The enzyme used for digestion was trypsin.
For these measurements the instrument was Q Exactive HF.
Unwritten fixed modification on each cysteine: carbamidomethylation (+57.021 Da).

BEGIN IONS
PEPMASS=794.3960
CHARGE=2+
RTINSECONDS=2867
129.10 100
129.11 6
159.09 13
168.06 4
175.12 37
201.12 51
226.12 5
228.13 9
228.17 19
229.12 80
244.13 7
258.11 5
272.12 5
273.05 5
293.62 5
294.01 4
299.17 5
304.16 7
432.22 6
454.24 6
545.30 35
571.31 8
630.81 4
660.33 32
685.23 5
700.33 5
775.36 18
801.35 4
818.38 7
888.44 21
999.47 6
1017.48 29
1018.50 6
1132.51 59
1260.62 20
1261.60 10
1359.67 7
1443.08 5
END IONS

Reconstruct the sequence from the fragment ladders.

Precursor neutral mass is 1586.777 Da (m/z 794.3960, charge state 2+).

Starting from water plus a proton (19.018), the y series reads from the C-terminus:
y1 175.12: +156.10 = R
y2 304.16: +129.04 = E
y4 545.30: +241.14 = tentatively L/I + Q, order unknown
y5 660.33: +115.03 = D
y6 775.36: +115.03 = D
y7 888.44: +113.08 = L/I
y8 1017.48: +129.04 = E
y9 1132.51: +115.03 = D
y10 1260.62: +128.11 = K
y11 1359.67: +99.05 = V
From the last y ion to the intact peptide (MH+): 228.11 = tentatively D + L/I, or E + V, order unknown

b series, N-terminal residue first, counted from a proton (1.007):
b2 229.12: +228.11 = tentatively D + L/I, or E + V, or M + P, order unknown
b(n) 571.31: +342.19 = tentatively R + W, order unknown

What the steps support is [228.11]VKDELDD[241.14]ER; they leave the rest open. L is written for L/I.

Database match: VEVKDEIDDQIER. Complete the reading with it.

228.11 = VE (calculated 228.111)
241.14 = QI (calculated 241.143)
Its calculated mass is 1586.779 Da, and the precursor gives 1586.777.

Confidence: 99%
Fragment ions: b2 = 229.12 | y9 = 1132.51 | a2 = 201.12 | y1 = 175.12 | y4 = 545.30 | y5 = 660.33 | y8 = 1017.48 | y7 = 888.44 | y10 = 1260.62 | internal VK = 228.17 | y6 = 775.36 | b5 = 571.31 | y11 = 1359.67 | y2 = 304.16 | internal KD = 244.13 | imm. R = 129.11 | y8-18 = 999.47 | y10^2 = 630.81